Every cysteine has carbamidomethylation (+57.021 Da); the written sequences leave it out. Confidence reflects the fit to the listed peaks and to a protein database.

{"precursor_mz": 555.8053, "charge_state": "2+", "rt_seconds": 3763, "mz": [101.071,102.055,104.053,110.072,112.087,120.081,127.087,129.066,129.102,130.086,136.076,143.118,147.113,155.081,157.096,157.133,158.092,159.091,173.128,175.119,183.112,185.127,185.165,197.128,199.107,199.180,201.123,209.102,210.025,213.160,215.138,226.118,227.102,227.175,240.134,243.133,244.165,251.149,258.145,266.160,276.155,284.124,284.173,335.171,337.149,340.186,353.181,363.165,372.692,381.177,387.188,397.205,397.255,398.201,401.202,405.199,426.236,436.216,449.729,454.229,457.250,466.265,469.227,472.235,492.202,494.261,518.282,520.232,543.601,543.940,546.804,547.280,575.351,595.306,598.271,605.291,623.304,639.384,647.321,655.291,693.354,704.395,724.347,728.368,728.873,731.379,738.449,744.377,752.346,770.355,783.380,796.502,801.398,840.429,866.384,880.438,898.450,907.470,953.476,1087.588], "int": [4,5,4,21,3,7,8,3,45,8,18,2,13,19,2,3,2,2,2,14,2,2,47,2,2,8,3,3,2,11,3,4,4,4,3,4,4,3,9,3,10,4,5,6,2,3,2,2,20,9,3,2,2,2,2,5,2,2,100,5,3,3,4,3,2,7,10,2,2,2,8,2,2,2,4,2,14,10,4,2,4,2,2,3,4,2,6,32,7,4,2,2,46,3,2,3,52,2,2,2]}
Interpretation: LVPGPELEEK (confidence 0.99)
Modifications: none
Elemental formula: C50H83N11O17
Share of listed intensity explained: 69%
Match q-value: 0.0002
Source protein: SRC kinase signaling inhibitor 1 (Srcin1, A0A571BG39)
Position in protein: 754-763
Protein's organism: Mus musculus
Order not shown by the fragments: L1-V2
Fragment ions:
  147.113 y1
  276.155 y2
  405.199 y3
  518.282 y4
  647.321 y5
  744.377 y6
  372.692 y6 2+
  801.398 y7
  401.202 y7 2+
  898.450 y8
  449.729 y8 2+
  213.160 b2
  129.102 y1-H2O
  130.086 y1-NH3
  258.145 y2-H2O
  387.188 y3-H2O
  783.380 y7-H2O
  880.438 y8-H2O
  185.165 a2
  546.804 prec-H2O 2+
  127.087 internal-PG-CO
  155.081 internal-PG
  197.128 internal-VP
  199.107 internal-PE-CO
  215.138 internal-EL-CO
  227.102 internal-PE
  243.133 internal-EL
  284.124 internal-GPE
  340.186 internal-PEL
  381.177 internal-PGPE
  397.205 internal-GPEL
  469.227 internal-PELE
  494.261 internal-PGPEL
  598.271 internal-PELEE
  623.304 internal-PGPELE
  102.055 imm. E

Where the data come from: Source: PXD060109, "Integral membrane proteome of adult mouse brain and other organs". The biological material was derived from Mus musculus. enzyme=trypsin.